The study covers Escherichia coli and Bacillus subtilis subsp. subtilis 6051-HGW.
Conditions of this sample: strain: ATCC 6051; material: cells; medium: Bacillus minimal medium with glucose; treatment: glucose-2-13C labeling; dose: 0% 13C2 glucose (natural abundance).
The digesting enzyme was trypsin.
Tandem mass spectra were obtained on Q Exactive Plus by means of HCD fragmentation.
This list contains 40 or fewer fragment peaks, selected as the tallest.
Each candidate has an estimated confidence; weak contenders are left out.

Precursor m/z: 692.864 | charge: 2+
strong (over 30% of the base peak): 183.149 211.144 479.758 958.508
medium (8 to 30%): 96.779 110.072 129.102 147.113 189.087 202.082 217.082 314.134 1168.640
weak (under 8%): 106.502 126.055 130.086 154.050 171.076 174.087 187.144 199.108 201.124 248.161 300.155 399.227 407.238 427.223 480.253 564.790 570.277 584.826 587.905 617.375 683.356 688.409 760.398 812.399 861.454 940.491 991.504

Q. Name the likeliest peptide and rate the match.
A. SEPIPTLEEIEK (99%)

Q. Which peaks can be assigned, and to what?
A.
- y1, 147.113
- y7, 861.454
- y8, 958.508
- y8^2+, 479.758
- y10, 1168.640
- y10^2+, 584.826
- b2, 217.082
- b3, 314.134
- b4, 427.223
- y1-H2O, 129.102
- y1-NH3, 130.086
- y8-H2O, 940.491
- a2, 189.087
- a4, 399.227
- internal PI-CO, 183.149
- internal PT, 199.108
- internal PI, 211.144
- internal PTLEE, 570.277
- internal PTLEEI, 683.356

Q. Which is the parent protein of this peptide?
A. SPbeta prophage-derived stress response protein SCP1 (yorD, P68575, Bacillus subtilis), residues 54 to 65.